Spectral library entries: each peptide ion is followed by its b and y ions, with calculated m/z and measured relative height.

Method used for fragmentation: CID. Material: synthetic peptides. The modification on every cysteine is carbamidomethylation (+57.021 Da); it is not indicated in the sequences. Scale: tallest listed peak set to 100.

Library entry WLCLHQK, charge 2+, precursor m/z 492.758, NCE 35
275.171 7 y2+
300.171 15 b2+
343.176 4 y5++
399.718 4 y6++
412.230 11 y3+
419.705 2 b6++
460.201 12 b3+
525.314 13 y4+
573.285 3 b4+
685.345 100 y5+
710.344 15 b5+
798.429 14 y6+
838.403 8 b6+

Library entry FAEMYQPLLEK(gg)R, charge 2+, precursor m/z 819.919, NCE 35
348.155 8 b3+
417.257 10 y2+
435.264 1 y6++
479.196 5 b4+
546.299 16 y3+
580.825 2 y8++
642.259 11 b5+
646.345 5 y9++
659.383 11 y4+
710.866 9 y10++
746.385 4 y11++
770.318 24 b6+
772.468 3 y5+
867.371 1 b7+
869.520 100 y6+
980.455 8 b8+
997.579 28 y7+
1093.539 7 b9+
1160.642 18 y8+
1222.581 4 b10+
1291.683 6 y9+
1464.719 3 b11+

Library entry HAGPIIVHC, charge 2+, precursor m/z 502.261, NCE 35
179.048 10 y1+
209.103 55 b2+
266.125 5 b3+
316.107 51 y2+
344.711 2 b7++
369.702 3 y6++
398.213 2 y7++
413.240 67 b8++
415.176 22 y3+
433.731 3 y8++
476.262 12 b5+
528.260 8 y4+
589.346 24 b6+
641.344 1 y5+
688.414 92 b7+
738.397 19 y6+
795.418 100 y7+
825.473 18 b8+
866.455 32 y8+

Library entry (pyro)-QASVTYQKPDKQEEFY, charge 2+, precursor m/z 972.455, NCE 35
369.177 10 b4+
458.192 1 y3+
470.225 52 b5+
528.238 5 y8++
551.264 1 b10++
587.235 2 y4+
615.312 43 b11++
633.288 5 b6+
656.314 7 y10++
679.341 6 b12++
715.293 2 y5+
737.846 13 y11++
743.862 24 b13++
761.346 8 b7+
788.370 28 y12++
808.384 2 b14++
837.904 13 y13++
843.388 28 y6+
881.420 10 y14++
889.441 5 b8+
958.415 4 y7+
986.494 4 b9+
1055.468 100 y8+
1101.521 21 b10+
1183.563 45 y9+
1229.616 20 b11+
1311.622 11 y10+
1357.675 1 b12+
1474.685 16 y11+
1486.717 18 b13+
1575.733 8 y12+

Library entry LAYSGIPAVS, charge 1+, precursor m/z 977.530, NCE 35
373.208 34 y4+
486.292 1 y5+
492.245 9 b5+
605.329 65 b6+
630.346 3 y7+
702.382 3 b7+
773.419 11 b8+
793.409 6 y8+
872.488 100 b9+

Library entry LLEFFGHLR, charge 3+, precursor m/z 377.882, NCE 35
227.175 12 b2+
315.180 2 y5++
388.714 8 y6++
453.235 100 y7++
482.283 2 y4+
509.777 34 y8++
629.352 2 y5+

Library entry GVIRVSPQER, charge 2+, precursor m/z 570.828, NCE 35
175.119 27 y1+
270.181 7 b3+
304.162 4 y2+
355.221 6 b7++
419.251 4 b8++
426.282 35 b4+
432.220 3 y3+
436.241 5 y7++
483.772 7 b9++
492.783 7 y8++
525.351 21 b5+
529.273 41 y4+
542.317 6 y9++
612.383 65 b6+
616.305 79 y5+
709.436 4 b7+
715.373 93 y6+
837.494 44 b8+
871.474 2 y7+
966.537 100 b9+
984.559 15 y8+

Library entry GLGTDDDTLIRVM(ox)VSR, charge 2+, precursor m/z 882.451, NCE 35
262.151 2 y2+
329.182 1 b4+
361.219 2 y3+
444.209 5 b5+
495.300 2 y8++
508.255 4 y4+
545.824 100 y9++
559.236 3 b6+
579.293 2 b11++
603.337 85 y10++
607.323 4 y5+
628.828 74 b12++
660.851 72 y11++
674.263 9 b7+
702.345 1 b13++
718.364 5 y12++
763.424 2 y6+
768.888 6 y13++
775.310 2 b8+
795.396 8 b15++
797.399 18 y14++
989.592 2 y8+
1001.479 2 b10+
1090.640 9 y9+
1157.580 6 b11+
1205.667 2 y10+
1256.648 5 b12+
1320.694 1 y11+
1403.683 2 b13+
1502.752 2 b14+
1589.784 4 b15+

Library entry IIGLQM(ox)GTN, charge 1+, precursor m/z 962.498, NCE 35
284.197 5 b3+
397.281 8 b4+
438.165 32 y4+
525.340 37 b5+
566.224 53 y5+
672.375 58 b6+
679.308 14 y6+
729.396 29 b7+
736.329 100 y7+
830.444 86 b8+
849.413 10 y8+

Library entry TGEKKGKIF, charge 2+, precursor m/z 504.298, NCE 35
159.076 3 b2+
166.086 2 y1+
279.170 7 y2+
288.119 5 b3+
360.742 4 y6++
365.216 15 b7++
407.265 2 y3+
416.214 8 b4+
421.758 100 b8++
425.263 5 y7++
453.774 9 y8++
464.287 12 y4+
544.309 6 b5+
592.382 11 y5+
601.330 4 b6+
720.477 11 y6+
729.425 18 b7+
842.509 8 b8+
849.519 2 y7+

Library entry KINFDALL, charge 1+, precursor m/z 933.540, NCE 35
356.229 2 b3+
431.250 2 y4+
503.298 5 b4+
618.325 28 b5+
689.362 25 b6+
692.361 1 y6+
802.446 100 b7+
805.445 2 y7+

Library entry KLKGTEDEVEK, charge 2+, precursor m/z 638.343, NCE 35
276.155 9 y2+
370.281 1 b3+
425.195 1 y7++
500.769 3 b9++
528.350 12 b5+
565.290 4 b10++
574.296 1 y10++
619.293 24 y5+
657.393 10 b6+
748.336 35 y6+
1000.531 22 b9+
1034.500 2 y9+
1129.573 40 b10+
1147.584 100 y10+